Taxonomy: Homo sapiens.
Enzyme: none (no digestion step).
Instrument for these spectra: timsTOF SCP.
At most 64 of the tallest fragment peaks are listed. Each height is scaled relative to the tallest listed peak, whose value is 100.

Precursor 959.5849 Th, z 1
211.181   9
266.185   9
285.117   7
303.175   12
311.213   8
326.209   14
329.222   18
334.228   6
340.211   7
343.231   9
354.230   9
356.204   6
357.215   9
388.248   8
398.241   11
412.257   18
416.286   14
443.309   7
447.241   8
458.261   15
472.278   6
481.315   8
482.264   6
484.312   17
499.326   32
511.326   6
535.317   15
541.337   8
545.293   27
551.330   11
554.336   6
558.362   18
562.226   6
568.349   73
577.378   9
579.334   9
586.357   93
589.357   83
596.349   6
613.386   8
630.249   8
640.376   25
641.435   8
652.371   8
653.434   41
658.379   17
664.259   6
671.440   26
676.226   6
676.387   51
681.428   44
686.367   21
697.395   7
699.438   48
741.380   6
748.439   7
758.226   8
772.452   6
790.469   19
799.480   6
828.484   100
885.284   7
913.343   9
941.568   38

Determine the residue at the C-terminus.
That is leucine or isoleucine (L/I).

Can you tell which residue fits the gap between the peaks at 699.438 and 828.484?
The two peaks differ by 129.046; this matches glutamate (E), residue mass 129.043.

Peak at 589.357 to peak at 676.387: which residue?
A gap of 87.030 fits serine (S), residue mass 87.032.

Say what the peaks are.
y5	589.357
y6 +S	676.387
b5	499.326
b6 +S	586.357
b7 +L	699.438
b8 +E	828.484
y6-18	658.379
y7-17	772.452
b5-18	481.315
b6-18	568.349
b7-18	681.428
a6	558.362
a7	671.440
p-18	941.568
int. LSK-18	311.213
int. LSK	329.222
int. KSLE	458.261

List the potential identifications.
GLLSKSLEL
Confidence: 99%

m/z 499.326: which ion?
m/z 499.326 is b5: the first 5 residues (GLLSK), charge 1+.

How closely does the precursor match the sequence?
We calculate m/z 959.5772, so the error is +8.1 ppm.

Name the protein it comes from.
Guanine nucleotide exchange factor DBS (MCF2L, O15068), residues 452 to 460.